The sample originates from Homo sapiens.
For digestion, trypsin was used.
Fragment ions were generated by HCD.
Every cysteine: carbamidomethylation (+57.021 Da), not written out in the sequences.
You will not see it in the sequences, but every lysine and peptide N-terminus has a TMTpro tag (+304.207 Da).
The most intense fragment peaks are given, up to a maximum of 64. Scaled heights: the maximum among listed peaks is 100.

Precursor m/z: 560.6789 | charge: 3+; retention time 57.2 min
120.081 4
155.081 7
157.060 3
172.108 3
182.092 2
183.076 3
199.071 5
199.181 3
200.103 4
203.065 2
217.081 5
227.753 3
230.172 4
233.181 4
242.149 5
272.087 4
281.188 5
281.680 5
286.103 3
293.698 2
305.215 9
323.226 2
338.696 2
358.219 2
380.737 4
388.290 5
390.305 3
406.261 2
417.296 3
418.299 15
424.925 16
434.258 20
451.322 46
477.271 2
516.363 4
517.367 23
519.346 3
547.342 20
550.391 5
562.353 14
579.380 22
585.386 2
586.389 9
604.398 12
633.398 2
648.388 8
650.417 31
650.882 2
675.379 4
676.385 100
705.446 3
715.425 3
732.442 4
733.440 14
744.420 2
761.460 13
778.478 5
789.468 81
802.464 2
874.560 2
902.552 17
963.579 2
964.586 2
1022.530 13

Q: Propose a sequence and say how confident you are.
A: EIELLQAQK - almost certain, 99%

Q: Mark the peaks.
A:
- 676.385: b3+
- 789.468: b4+
- 451.322: y1+
- 650.417: y3+
- 579.380: y2+
- 547.342: b2+
- 434.258: b1+
- 902.552: b5+
- 562.353: y2-NH3+
- 305.215: intact tag
- 648.388: a3+
- 242.149: LQ internal
- 778.478: y4+
- 281.680: y2-NH3++
- 200.103: QA internal
- 519.346: a2+
- 172.108: QA-CO internal
- 874.560: a5+
- 406.261: a1+

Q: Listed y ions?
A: y1, y2, y3 and y4.